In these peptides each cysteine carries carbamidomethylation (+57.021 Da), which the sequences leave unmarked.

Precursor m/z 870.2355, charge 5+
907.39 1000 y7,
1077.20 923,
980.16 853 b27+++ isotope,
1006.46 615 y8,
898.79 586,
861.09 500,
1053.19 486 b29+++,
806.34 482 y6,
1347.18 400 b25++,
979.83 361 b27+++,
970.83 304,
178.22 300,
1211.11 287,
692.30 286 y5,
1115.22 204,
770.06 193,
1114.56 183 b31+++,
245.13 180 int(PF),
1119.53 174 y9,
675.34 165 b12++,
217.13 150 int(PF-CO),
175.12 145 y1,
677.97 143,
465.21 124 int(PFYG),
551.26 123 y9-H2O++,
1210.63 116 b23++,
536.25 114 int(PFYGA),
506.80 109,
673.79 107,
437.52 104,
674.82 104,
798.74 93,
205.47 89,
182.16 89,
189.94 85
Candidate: VLDRFAADGYQLVLAGHTHGGQLCLPFYGALVTNCELDR
Match confidence: 0.90
PTMs: only the fixed ones
Theoretical neutral mass: 4346.1365 Da
Error: +1.1 ppm
Observed mass: 4346.141 Da

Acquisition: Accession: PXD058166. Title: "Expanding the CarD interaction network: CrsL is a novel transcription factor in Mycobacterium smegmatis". Species of origin: Mycolicibacterium smegmatis. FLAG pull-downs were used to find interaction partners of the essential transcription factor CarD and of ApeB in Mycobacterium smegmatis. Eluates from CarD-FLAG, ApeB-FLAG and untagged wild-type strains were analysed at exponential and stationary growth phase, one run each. The sample: material: cells; genotype: ApeB-FLAG; treatment: anhydrotetracycline induction; dose: 10 ng/mL anhydrotetracycline; time: stationary phase (24 h); medium: Middlebrook 7H9 with 0.2% glycerol and 0.05% Tween 80; extract: anti-FLAG immunoprecipitation eluate. Proteins were proteolysed with trypsin. Instrument used: Orbitrap Fusion Lumos. Fragmentation used: HCD.